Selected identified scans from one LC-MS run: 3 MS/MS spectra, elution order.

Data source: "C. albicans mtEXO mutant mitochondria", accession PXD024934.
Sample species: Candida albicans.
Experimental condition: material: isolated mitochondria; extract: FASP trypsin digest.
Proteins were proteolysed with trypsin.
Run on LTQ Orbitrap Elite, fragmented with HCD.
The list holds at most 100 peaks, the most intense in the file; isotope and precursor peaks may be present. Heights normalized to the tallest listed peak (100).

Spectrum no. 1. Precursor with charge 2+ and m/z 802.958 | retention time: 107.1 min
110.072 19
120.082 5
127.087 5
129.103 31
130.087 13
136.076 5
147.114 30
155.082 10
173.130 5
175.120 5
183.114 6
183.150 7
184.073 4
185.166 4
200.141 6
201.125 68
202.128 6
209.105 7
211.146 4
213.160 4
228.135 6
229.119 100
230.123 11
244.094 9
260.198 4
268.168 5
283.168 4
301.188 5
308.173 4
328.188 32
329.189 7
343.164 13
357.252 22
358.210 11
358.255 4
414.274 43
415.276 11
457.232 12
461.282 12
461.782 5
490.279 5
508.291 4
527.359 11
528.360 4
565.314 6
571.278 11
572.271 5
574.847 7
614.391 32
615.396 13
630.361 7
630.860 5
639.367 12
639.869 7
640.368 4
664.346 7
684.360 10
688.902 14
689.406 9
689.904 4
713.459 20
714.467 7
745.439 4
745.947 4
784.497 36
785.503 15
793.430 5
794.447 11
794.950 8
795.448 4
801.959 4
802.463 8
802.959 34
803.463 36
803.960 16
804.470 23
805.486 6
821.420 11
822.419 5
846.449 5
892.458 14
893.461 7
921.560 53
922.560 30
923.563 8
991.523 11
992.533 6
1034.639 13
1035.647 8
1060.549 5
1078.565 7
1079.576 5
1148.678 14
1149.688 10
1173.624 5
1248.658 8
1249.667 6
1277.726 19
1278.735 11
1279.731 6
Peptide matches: {"DLVENIHAVSIGPLK": "99%"}
Molecular formula: C72H121N19O22
Explained intensity: 90%
Protein's organism: Candida albicans
Order not shown by the fragments: none
Peak annotations: 110.072 imm. H | 127.087 GP-CO internal | 129.103 y1-H2O+ | 130.087 y1-NH3+ | 147.114 y1+ | 155.082 GP internal | 183.150 PL-CO internal | 185.166 LV-CO internal | 200.141 NI-CO internal | 201.125 a2+ | 202.128 a2+ isotope | 209.105 HA internal | 211.146 PL internal | 213.160 LV internal | 228.135 NI internal | 229.119 b2+ | 230.123 b2+ isotope | 244.094 EN internal | 260.198 y2+ | 268.168 IGP internal | 308.173 HAV internal | 328.188 b3+ | 329.189 b3+ isotope | 343.164 VEN internal | 357.252 y3+ | 358.255 y3+ isotope | 414.274 y4+ | 415.276 y4+ isotope | 457.232 b4+ | 461.282 y9++ | 461.782 y9++ isotope | 527.359 y5+ | 528.360 y5+ isotope | 571.278 b5+ | 574.847 y11++ | 614.391 y6+ | 615.396 y6+ isotope | 630.361 y12-H2O++ | 630.860 y12-H2O++ isotope | 639.367 y12++ | 639.869 y12++ isotope | 640.368 y12++ 2nd isotope | 684.360 b6+ | 688.902 y13++ | 689.406 y13++ isotope | 689.904 y13++ 2nd isotope | 713.459 y7+ | 714.467 y7+ isotope | 745.439 y14++ | 745.947 y14++ isotope | 784.497 y8+ | 785.503 y8+ isotope | 793.430 a7+ | 794.447 precursor-NH3++ | 794.950 precursor-NH3++ isotope | 795.448 precursor-NH3++ 2nd isotope | 802.959 precursor++ | 803.463 precursor++ isotope | 803.960 precursor++ 2nd isotope | 821.420 b7+ | 822.419 b7+ isotope | 892.458 b8+ | 893.461 b8+ isotope | 921.560 y9+ | 922.560 y9+ isotope | 923.563 y9+ 2nd isotope | 991.523 b9+ | 992.533 b9+ isotope | 1034.639 y10+ | 1035.647 y10+ isotope | 1060.549 b10-H2O+ | 1078.565 b10+ | 1079.576 b10+ isotope | 1148.678 y11+ | 1149.688 y11+ isotope | 1173.624 b11-H2O+ | 1248.658 b12+ | 1249.667 b12+ isotope | 1277.726 y12+ | 1278.735 y12+ isotope | 1279.731 y12+ 2nd isotope

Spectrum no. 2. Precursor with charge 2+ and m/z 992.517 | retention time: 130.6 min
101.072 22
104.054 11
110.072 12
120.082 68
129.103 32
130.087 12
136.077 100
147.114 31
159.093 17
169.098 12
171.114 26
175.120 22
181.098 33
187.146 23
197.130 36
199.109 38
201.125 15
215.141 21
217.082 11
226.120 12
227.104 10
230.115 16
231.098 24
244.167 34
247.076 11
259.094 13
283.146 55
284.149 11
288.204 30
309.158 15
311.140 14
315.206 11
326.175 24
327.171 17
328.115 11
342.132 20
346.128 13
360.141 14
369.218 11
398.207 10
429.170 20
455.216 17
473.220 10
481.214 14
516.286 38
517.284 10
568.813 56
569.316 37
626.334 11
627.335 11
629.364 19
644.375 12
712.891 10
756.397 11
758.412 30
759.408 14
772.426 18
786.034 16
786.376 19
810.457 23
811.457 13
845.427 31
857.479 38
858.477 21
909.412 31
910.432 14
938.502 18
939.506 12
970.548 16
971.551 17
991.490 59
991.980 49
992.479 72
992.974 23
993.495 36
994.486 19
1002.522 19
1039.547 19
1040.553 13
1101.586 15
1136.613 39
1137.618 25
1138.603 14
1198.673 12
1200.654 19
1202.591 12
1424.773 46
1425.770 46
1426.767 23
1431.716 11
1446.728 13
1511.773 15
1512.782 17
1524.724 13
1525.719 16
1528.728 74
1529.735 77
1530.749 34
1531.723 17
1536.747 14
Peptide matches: {"ITEESPEDLIVEIGGSAPK": "99%"}
Molecular formula: C86H142N20O33
Explained intensity: 27%
Protein's organism: Candida albicans
Order not shown by the fragments: I1-T2, P6-E7, D8-L9, G14-S16
Peak annotations: 129.103 y1-H2O+ | 130.087 y1-NH3+ | 147.114 y1+ | 187.146 a2+ | 197.130 b2-H2O+ | 215.141 b2+ | 244.167 y2+ | 315.206 y3+ | 326.175 b3-H2O+ | 328.115 EES-H2O internal | 342.132 PED internal | 346.128 EES internal | 360.141 TEE internal | 455.216 b4-H2O+ | 473.220 b4+ | 516.286 y6+ | 629.364 y7+ | 712.891 y14++ | 756.397 y15++ | 758.412 y8+ | 857.479 y9+ | 858.477 y9+ isotope | 970.548 y10+ | 971.551 y10+ isotope | 1198.673 y12+ | 1424.773 y14+ | 1425.770 y14+ isotope | 1426.767 y14+ 2nd isotope

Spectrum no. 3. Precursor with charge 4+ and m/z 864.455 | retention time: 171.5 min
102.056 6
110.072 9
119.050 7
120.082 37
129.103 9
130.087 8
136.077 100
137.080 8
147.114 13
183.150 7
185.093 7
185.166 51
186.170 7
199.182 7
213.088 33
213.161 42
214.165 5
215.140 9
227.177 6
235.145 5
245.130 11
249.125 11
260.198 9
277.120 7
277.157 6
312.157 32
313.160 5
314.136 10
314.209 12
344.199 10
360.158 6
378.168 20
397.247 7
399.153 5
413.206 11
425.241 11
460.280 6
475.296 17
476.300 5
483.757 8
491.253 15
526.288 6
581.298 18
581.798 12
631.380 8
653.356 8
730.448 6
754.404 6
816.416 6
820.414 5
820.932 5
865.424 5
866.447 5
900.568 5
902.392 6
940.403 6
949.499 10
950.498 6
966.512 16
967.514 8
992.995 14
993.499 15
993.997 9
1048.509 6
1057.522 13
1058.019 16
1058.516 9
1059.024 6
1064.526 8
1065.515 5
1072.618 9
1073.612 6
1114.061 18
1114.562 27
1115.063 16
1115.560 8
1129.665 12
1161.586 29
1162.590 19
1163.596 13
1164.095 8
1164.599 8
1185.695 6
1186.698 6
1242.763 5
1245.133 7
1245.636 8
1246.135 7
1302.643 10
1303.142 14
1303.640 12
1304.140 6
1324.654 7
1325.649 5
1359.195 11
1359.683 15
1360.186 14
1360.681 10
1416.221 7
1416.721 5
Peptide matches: {"VITPDVILDYVLESEEIRQEFPNASHAELK": "99%"}
Molecular formula: C155H244N38O51
Explained intensity: 67%
Protein's organism: Candida albicans
Order not shown by the fragments: V1-I2, P4-D5, V6-I7, D9-V11, S14-F21, P22-H26, A27-E28
Peak annotations: 102.056 imm. E | 110.072 imm. H | 120.082 imm. F | 129.103 y1-H2O+ | 130.087 y1-NH3+ | 136.077 imm. Y | 137.080 imm. Y isotope | 147.114 y1+ | 185.093 PD-CO internal | 185.166 a2+ | 186.170 a2+ isotope | 199.182 IL-CO internal | 213.088 PD internal | 213.161 b2+ | 214.165 b2+ isotope | 215.140 IT internal | 227.177 IL internal | 245.130 FP internal | 249.125 EF-CO internal | 260.198 y2+ | 277.120 EF internal | 312.157 PDV internal | 313.160 PDV internal isotope | 314.136 TPD internal | 314.209 b3+ | 378.168 DYV internal | 413.206 TPDV internal | 425.241 PDVI internal | 460.280 y4+ | 483.757 y9++ | 491.253 LDYV internal | 526.288 b5+ | 653.356 PDVILD internal | 966.512 y9+ | 967.514 y9+ isotope | 992.995 y17++ | 993.499 y17++ isotope | 993.997 y17++ 2nd isotope | 1048.509 y18-H2O++ | 1057.522 y18++ | 1058.019 y18++ isotope | 1058.516 y18++ 2nd isotope | 1059.024 y18++ 3rd isotope | 1114.061 y19++ | 1114.562 y19++ isotope | 1115.063 y19++ 2nd isotope | 1115.560 y19++ 3rd isotope | 1245.133 b21++ | 1245.636 b21++ isotope | 1246.135 b21++ 2nd isotope | 1302.643 y22++ | 1303.142 y22++ isotope | 1303.640 y22++ 2nd isotope | 1304.140 y22++ 3rd isotope | 1359.195 y23++